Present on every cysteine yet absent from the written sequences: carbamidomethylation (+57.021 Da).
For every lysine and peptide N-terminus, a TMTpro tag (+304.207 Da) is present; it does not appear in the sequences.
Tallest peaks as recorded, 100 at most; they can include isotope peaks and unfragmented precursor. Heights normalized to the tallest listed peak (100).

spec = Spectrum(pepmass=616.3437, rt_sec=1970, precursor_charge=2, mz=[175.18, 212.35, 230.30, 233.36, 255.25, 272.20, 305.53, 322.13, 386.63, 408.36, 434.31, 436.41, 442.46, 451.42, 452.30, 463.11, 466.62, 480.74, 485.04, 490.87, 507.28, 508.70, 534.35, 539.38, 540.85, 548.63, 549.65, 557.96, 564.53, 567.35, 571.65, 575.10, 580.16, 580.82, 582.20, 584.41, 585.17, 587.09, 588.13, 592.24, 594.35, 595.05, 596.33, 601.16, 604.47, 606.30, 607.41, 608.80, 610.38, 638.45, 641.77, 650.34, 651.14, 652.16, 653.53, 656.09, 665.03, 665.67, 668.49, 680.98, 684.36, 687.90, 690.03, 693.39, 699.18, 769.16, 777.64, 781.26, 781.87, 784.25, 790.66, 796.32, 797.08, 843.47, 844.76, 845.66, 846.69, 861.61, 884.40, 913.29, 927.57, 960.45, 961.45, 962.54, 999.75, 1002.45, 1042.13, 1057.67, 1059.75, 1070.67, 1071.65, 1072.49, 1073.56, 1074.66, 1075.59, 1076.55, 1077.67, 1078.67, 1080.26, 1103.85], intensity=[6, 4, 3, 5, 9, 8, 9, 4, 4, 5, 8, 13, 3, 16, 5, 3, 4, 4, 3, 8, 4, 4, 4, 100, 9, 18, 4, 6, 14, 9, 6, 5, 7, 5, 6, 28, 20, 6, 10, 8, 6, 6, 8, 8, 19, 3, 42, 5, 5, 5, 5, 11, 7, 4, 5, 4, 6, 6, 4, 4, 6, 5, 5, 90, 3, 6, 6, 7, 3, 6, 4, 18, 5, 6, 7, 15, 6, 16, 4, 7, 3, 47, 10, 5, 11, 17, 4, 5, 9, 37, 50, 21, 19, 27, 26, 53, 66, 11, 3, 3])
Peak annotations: 175.18 y1; 255.25 y2-NH3; 272.20 y2; 408.36 a1; 436.41 b1; 442.46 y4; 539.38 y5; 564.53 b2; 607.41 precursor-H2O 2+; 650.34 y6-H2O; 668.49 y6; 693.39 b3; 796.32 y7; 843.47 b5-H2O; 861.61 b5; 960.45 b6; 961.45 b6 isotope; 1057.67 b7
Candidates:
- MQEPAVPR | almost certain
Formula: C47[13C]7H91N13[15N]2O15S | Calculated monoisotopic mass: 1230.6715 Da | Matched intensity: 34% | Bonds covered: 7 of 7 | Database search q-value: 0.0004 | Protein match: Acyl-CoA dehydrogenase family member 10 (Acad10, Q8K370) | Precursor neutral mass: 1230.673 Da

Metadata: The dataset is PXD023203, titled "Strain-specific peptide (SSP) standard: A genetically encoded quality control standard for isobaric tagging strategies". The material is from Mus musculus. Sample conditions: material: liver; mixed channels: liver from 8 mouse strains (129S1/SvImJ, A/J, C57BL/6J, CAST/EiJ, NOD/ShiLtJ, NZO/HlLtJ, PWK/PhJ, WSB/EiJ). The sample was digested using trypsin. Spectra were acquired by CID fragmentation; the instrument was Orbitrap Eclipse. The fragment scans are low resolution (about ±0.5 m/z).